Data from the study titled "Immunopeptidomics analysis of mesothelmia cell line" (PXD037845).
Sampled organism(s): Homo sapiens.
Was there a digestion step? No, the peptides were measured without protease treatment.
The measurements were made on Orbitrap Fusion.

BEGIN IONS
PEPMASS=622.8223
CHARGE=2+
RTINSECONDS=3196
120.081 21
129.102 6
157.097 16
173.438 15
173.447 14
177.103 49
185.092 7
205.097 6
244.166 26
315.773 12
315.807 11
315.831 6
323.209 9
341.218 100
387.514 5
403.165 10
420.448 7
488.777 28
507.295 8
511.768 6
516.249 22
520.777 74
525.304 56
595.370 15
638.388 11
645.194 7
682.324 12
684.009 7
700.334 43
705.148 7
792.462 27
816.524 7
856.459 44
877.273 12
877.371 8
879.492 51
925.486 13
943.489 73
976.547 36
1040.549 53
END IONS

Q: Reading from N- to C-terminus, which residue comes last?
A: K, lysine.

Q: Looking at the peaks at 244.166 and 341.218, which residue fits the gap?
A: The residue mass of proline (P) is 97.053, which matches the gap of 97.052.

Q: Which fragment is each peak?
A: y(2) 244.166; y(3) 341.218; y(5) 525.304; y(6) 638.388; y(8) 856.459; y(9) 943.489; y(10) 1040.549; y(10)^2 520.777; b(2) 205.097; y(1)-H2O 129.102; y(3)-H2O 323.209; y(5)-H2O 507.295; y(8)-CH4SO 792.462; y(9)-CH4SO 879.492; y(9)-H2O 925.486; y(10)-CH4SO 976.547; y(10)-CH4SO^2 488.777; y(10)-H2O^2 511.768; a(2) 177.103; int(PS-CO) 157.097; int(PS) 185.092; int(PSAM(ox)) 403.165; int(PSAM(ox)L) 516.249; F immonium 120.081

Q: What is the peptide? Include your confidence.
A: GFPSAM(ox)LPSPPK
Estimated probability: 99%

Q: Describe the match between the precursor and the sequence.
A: The theoretical value, m/z 622.8208, yields a relative error of +2.4 ppm.

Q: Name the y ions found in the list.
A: y2, y3, y5, y6, y8, y9 and y10.

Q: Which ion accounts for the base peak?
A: The signal at m/z 341.218 is annotated y(3): the last 3 residues (PPK), charge 1+.